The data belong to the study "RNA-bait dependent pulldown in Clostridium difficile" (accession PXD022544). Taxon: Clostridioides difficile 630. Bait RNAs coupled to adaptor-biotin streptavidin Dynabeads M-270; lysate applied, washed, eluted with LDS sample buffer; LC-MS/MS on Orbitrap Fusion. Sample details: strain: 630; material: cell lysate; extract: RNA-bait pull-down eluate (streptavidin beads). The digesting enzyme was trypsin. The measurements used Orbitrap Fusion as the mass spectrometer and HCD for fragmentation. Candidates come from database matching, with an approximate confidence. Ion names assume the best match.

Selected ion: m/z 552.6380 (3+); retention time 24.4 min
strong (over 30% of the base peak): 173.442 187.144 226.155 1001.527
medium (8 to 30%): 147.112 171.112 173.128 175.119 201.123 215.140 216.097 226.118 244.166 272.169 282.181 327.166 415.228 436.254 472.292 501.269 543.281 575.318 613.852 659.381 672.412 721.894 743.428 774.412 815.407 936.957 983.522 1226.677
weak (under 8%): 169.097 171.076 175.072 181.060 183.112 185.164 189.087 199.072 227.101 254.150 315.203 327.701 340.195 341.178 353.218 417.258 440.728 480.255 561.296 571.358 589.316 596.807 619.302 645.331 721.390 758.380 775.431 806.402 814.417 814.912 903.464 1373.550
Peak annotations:
147.112  y1
244.166  y2
315.203  y3
575.318  y5
775.431  y7
1001.527  y9
501.269  y9 2+
1226.677  y11
613.852  y11 2+
721.390  y13 2+
215.140  b2
226.155  y2-H2O
645.331  y6-NH3
983.522  y9-H2O
187.144  a2
721.894  y13 2+ isotope
Best hit: TISQPKPELSPYAPK (0.99)
Monoisotopic mass: 1654.8930 Da | Mass error: -0.5 ppm | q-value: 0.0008